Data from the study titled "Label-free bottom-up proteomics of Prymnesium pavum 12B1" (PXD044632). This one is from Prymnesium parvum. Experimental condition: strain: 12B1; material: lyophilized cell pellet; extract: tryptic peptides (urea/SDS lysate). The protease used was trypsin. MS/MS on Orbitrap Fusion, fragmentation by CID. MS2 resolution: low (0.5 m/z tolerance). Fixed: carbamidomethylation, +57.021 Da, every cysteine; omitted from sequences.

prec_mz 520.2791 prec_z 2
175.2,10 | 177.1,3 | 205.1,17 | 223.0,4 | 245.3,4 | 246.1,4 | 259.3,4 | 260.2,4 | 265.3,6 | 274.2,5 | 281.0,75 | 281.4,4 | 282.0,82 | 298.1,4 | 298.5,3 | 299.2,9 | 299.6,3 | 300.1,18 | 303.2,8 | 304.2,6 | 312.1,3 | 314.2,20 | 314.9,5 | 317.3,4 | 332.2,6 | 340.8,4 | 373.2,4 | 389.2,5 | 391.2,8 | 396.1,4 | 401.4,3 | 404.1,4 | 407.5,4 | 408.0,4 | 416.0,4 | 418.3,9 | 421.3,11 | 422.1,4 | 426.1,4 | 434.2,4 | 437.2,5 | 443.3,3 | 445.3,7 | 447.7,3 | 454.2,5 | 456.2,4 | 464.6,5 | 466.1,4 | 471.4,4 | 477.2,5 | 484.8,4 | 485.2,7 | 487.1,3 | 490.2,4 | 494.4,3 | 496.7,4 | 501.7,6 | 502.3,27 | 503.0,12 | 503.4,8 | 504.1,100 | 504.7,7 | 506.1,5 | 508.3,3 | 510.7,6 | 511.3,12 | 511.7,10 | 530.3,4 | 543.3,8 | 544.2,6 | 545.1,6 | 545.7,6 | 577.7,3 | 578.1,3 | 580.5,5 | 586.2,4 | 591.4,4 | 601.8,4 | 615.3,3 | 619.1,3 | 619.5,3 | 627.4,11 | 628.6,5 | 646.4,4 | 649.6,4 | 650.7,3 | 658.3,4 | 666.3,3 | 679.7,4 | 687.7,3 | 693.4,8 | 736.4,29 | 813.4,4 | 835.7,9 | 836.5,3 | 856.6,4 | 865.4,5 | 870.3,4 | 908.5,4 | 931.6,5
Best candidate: GFVSDLFVR (0.90)
PTMs: none | Monoisotopic mass: 1038.5498 Da | Share of listed intensity explained: 15% | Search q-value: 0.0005 | Protein match: Uncharacterized protein (AB1Y20_013521, A0AB34IIU8) | Protein positions: 372-380 | Taxon: Prymnesium parvum | Observed mass: 1038.544 Da
Peak annotations: [(175.2, "y1"), (274.2, "y2"), (421.3, "y3"), (736.4, "y6"), (835.7, "y7"), (418.3, "y7^2+"), (205.1, "b2"), (391.2, "b4"), (373.2, "b4-18"), (177.1, "a2"), (511.3, "precursor-18^2+"), (422.1, "y3 isotope"), (836.5, "y7 isotope")]